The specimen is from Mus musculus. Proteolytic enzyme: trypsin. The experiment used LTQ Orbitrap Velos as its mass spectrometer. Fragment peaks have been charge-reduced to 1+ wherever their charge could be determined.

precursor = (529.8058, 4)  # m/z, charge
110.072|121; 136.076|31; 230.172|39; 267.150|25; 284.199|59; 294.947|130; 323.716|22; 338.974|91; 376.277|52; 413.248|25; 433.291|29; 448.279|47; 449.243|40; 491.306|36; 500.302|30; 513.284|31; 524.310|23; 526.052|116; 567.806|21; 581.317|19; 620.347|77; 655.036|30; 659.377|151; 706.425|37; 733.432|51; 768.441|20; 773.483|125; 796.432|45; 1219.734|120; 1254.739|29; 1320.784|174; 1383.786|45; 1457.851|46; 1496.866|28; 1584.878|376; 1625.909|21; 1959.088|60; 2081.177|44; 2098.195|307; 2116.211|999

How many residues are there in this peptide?
A total of 12 residues.

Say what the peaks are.
110.072 (imm(H)); 230.172 (intact tag); 376.277 (y1); 448.279 (b2); 449.243 (b6++); 491.306 (y2); 620.347 (y3); 659.377 (b4); 733.432 (y4); 768.441 (a5); 796.432 (b5); 1219.734 (y6); 1254.739 (b7); 1320.784 (y7); 1383.786 (b8); 1457.851 (y8); 1496.866 (b9); 1625.909 (b10); 2116.211 (precursor)

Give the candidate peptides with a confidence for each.
[+229.1629]-FAPNHTK[+229.1629]ELEDK[+229.1629]
Probability correct: 0.99
Competing matches: none found

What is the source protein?
Band 4.1-like protein 3 (Epb41l3, Q9WV92), residues 263 to 274 (not unique: other genes encoding it, 1).

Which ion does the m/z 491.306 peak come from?
The peak at m/z 491.306 is y2: the last 2 residues (DK), charge 1+.